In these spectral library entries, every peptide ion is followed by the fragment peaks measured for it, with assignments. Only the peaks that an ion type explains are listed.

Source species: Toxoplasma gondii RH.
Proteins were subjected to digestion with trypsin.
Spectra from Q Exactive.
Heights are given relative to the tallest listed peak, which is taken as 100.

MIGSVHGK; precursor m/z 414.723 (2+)
#1 104.053 <27%> "immonium M"
#2 110.072 <16%> "immonium H"
#3 129.102 <9%> "y1-H2O"
#4 130.086 <2%> "y1-NH3"
#5 147.113 <4%> "y1"
#6 195.088 <3%> "int. HG"
#7 204.135 <5%> "y2"
#8 217.137 <100%> "a2"
#9 245.131 <10%> "b2"
#10 302.152 <2%> "b3"
#11 323.183 <3%> "y3-H2O"
#12 341.193 <19%> "y3"
#13 349.202 <4%> "y7^2+"
#14 381.188 <13%> "int. GSVH"
#15 440.257 <3%> "y4"
#16 527.293 <3%> "y5"
#17 566.302 <7%> "y6-H2O"
#18 584.315 <77%> "y6"
#19 679.384 <2%> "y7-H2O"
#20 697.399 <24%> "y7"
Chance of being right: 0.99

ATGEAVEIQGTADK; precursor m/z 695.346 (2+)
#1 102.055 <4%> "immonium E"
#2 129.102 <3%> "y1-H2O"
#3 141.066 <4%> "int. TG-H2O"
#4 143.118 <5%> "int. AV-CO"
#5 145.097 <27%> "a2"
#6 147.112 <6%> "y1"
#7 155.082 <9%> "b2-H2O"
#8 159.077 <9%> "int. TG"
#9 171.113 <5%> "int. AV"
#10 173.092 <30%> "b2"
#11 187.071 <25%> "int. GE"
#12 201.087 <8%> "int. EA"
#13 212.103 <24%> "b3-H2O"
#14 230.113 <5%> "b3"
#15 244.130 <3%> "y2-H2O"
#16 258.109 <32%> "int. GEA"
#17 262.139 <8%> "y2"
#18 288.119 <11%> "int. TGE"
#19 300.155 <5%> "int. EAV"
#20 331.161 <9%> "a4"
#21 333.176 <10%> "y3"
#22 341.145 <16%> "b4-H2O"
#23 357.177 <4%> "int. GEAV"
#24 359.156 <25%> "b4"
#25 402.197 <5%> "a5"
#26 412.179 <11%> "b5-H2O"
#27 430.189 <12%> "b5"
#28 434.225 <7%> "y4"
#29 491.246 <35%> "y5"
#30 501.268 <6%> "a6"
#31 511.253 <11%> "b6-H2O"
#32 529.262 <9%> "b6"
#33 600.298 <4%> "y12-H2O^2+"
#34 601.290 <5%> "y6-H2O"
#35 602.277 <15%> "y6-NH3"
#36 619.305 <26%> "y6"
#37 640.291 <4%> "b7-H2O"
#38 658.302 <4%> "b7"
#39 686.336 <4%> "prec-H2O^2+"
#40 732.388 <41%> "y7"
#41 843.417 <10%> "y8-H2O"
#42 861.430 <100%> "y8"
#43 960.499 <66%> "y9"
#44 1013.519 <3%> "y10-H2O"
#45 1031.538 <55%> "y10"
#46 1160.577 <8%> "y11"
#47 1199.583 <3%> "y12-H2O"
#48 1217.601 <34%> "y12"
Chance of being right: 0.99

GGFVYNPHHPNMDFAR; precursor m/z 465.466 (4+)
#1 110.072 <14%> "immonium H"
#2 115.050 <10%> "b2"
#3 120.081 <100%> "immonium F"
#4 136.076 <29%> "immonium Y"
#5 175.118 <7%> "y1"
#6 177.102 <14%> "int. GF-CO"
#7 205.098 <2%> "int. GF"
#8 207.124 <2%> "int. PH-CO"
#9 212.102 <4%> "int. NP"
#10 235.118 <20%> "int. PH"
#11 235.144 <13%> "int. VY-CO"
#12 246.155 <5%> "y2"
#13 262.119 <6%> "b3"
#14 263.138 <6%> "int. VY"
#15 275.125 <7%> "int. HH"
#16 278.114 <7%> "int. YN"
#17 372.176 <7%> "int. PHH"
#18 393.224 <16%> "y3"
#19 417.184 <3%> "y7-NH3^2+"
#20 425.693 <8%> "y7^2+"
#21 485.224 <2%> "y8-H2O^2+"
#22 486.220 <4%> "int. NPHH"
#23 494.224 <8%> "y8^2+"
#24 508.249 <5%> "y4"
#25 562.756 <10%> "y9^2+"
#26 611.281 <22%> "y10^2+"
#27 621.285 <4%> "y5-H2O"
#28 639.289 <5%> "y5"
#29 668.302 <4%> "y11^2+"
#30 736.304 <2%> "y6-NH3"
#31 749.834 <13%> "y12^2+"
#32 753.330 <6%> "y6"
#33 850.385 <28%> "y7"
#34 987.449 <12%> "y8"
Chance of being right: 0.99